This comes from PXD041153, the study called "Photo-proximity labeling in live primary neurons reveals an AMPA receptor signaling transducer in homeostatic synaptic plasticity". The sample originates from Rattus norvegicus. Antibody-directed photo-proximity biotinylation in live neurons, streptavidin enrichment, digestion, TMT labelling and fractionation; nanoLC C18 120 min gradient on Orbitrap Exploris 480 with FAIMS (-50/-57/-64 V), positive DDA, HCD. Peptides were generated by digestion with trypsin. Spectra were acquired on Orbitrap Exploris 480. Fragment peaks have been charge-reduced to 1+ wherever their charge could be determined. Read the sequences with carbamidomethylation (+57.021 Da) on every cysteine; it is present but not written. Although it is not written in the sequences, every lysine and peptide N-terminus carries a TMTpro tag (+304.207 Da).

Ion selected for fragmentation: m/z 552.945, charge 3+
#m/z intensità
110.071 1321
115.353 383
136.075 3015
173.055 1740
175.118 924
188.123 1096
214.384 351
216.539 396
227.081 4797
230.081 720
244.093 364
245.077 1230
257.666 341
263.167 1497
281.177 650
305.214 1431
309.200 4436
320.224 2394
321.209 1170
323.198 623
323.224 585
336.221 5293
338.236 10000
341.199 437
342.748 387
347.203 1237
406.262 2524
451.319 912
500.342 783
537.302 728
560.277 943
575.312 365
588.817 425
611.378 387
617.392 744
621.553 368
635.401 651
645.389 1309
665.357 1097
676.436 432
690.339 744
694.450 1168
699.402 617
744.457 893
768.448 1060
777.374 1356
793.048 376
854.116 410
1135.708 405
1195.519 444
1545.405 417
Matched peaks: y1 at 175.118, y3 at 347.203, y5 at 575.312, y6 at 690.339, y7 at 777.374, b1 at 406.262, b2 at 537.302, b3 at 665.357, cleaved tag at 305.214
Best match: TMQNTSDLDTAR
Certainty: 90%
Monoisotopic mass: 1655.8109 Da
Matched intensity: 16%
From protein: Junction plakoglobin (Jup, Q6P0K8)
Taxon: Rattus norvegicus
Neutral mass: 1655.813 Da